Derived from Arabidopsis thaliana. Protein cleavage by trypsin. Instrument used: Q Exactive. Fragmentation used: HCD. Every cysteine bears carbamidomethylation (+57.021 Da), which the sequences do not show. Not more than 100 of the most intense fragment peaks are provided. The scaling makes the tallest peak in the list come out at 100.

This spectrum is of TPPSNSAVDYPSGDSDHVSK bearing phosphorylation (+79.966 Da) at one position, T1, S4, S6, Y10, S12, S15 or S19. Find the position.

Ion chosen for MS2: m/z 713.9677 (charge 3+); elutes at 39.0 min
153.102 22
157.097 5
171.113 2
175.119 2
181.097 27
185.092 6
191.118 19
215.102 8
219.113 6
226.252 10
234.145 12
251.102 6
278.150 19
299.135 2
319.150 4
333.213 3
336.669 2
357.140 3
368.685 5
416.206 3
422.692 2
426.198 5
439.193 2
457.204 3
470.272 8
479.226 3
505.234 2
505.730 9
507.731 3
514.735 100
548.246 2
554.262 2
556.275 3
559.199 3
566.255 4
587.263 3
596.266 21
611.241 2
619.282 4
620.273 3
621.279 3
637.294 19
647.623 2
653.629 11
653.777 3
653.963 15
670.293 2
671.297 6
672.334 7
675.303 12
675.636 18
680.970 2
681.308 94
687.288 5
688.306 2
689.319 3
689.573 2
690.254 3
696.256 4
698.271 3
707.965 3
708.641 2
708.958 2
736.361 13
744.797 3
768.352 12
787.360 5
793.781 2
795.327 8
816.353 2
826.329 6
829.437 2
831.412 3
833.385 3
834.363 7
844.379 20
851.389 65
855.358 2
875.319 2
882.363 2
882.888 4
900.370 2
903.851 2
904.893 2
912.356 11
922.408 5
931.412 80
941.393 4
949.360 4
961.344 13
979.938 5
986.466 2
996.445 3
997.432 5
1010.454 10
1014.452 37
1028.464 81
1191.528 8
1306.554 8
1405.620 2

The modification lies on T1, hence T[+79.9663]PPSNSAVDYPSGDSDHVSK. Ion evidence (y17++ at 882.888 and y19++ at 979.938) fits T1, not S4. With the modification on T1 there is a fit to y17++ at 882.888 and y19++ at 979.938; with it on S6 there is not. y11++ at 596.266, y11 at 1191.528 and y12 at 1306.554 can be matched with the modification on T1, but not with it on Y10.

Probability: 99%
Annotated peaks:
234.15 → y2
333.21 → y3
470.27 → y4
672.33 → y6
336.67 → y6++
787.36 → y7
844.38 → y8
422.69 → y8++
931.41 → y9
1028.46 → y10
514.74 → y10++
1191.53 → y11
596.27 → y11++
1306.55 → y12
653.78 → y12++
1405.62 → y13
882.89 → y17++
621.28 → y18+++
979.94 → y19++
653.63 → y19+++
949.36 → b9
457.20 → y9-H2O++
1010.45 → y10-H2O
505.73 → y10-H2O++
587.26 → y11-H2O++
922.41 → y18-H2O++
181.10 → b2-H3PO4
278.15 → b3-H3PO4
479.23 → b5-H3PO4
566.26 → b6-H3PO4
637.29 → b7-H3PO4
736.36 → b8-H3PO4
851.39 → b9-H3PO4
1014.45 → b10-H3PO4
855.36 → b17-H3PO4++
904.89 → b18-H3PO4++
681.31 → precursor-H3PO4+++
707.97 → precursor-H2O+++
157.10 → int. PS-CO
171.11 → int. AV
185.09 → int. PS
215.10 → int. VD
299.14 → int. PSN
357.14 → int. PSGD
439.19 → int. SDHV
556.28 → int. PSNSAV
559.20 → int. PSGDSD
653.96 → y19+++ iso1